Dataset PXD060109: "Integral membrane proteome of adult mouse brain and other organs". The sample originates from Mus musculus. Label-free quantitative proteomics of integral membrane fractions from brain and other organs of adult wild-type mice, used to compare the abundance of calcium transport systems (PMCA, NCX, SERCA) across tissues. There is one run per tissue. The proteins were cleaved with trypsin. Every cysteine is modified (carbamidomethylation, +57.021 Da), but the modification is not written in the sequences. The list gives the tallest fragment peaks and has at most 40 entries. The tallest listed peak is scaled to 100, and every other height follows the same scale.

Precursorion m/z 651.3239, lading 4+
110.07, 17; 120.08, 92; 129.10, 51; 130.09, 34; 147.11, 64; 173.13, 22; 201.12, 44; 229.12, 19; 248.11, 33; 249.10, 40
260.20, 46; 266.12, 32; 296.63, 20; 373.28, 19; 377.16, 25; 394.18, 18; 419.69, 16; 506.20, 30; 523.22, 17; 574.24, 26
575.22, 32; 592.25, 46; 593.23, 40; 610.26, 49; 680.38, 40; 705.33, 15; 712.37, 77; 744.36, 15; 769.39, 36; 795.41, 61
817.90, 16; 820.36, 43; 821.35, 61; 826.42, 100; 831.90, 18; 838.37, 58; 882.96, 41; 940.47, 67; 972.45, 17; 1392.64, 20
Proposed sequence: QHQESLDINNPRDFIDCFLIK, 0.99
PTMs: only the fixed ones
Chemical formula: C114H176N32O36S
Monoisotopic mass: 2601.2646 Da
Error: +0.7 ppm
Bonds covered: 14 of 20
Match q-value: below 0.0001
From protein: unspecific monooxygenase (Cyp2c65, Q148B1)
Protein positions: 250-270
Precursor neutral mass: 2601.266 Da
Order taken from the database: Q1-H2, P11-I15, C17-F18
Peak annotations: 147.11 y1 | 260.20 y2 | 373.28 y3 | 680.38 y5 | 795.41 y6 | 712.37 y11^2 | 769.39 y12^2 | 826.42 y13^2 | 882.96 y14^2 | 940.47 y15^2 | 266.12 b2 | 394.18 b3 | 523.22 b4 | 610.26 b5 | 838.37 b7 | 419.69 b7^2 | 129.10 y1-18 | 130.09 y1-17 | 817.90 y13-17^2 | 248.11 b2-18 | 249.10 b2-17 | 377.16 b3-17 | 506.20 b4-17 | 592.25 b5-18 | 593.23 b5-17 | 296.63 b5-18^2 | 705.33 b6-18 | 820.36 b7-18 | 821.35 b7-17 | 173.13 internal SL-28 | 201.12 internal SL | 229.12 internal LD | 744.36 internal PRDFID | 110.07 H immonium | 120.08 F immonium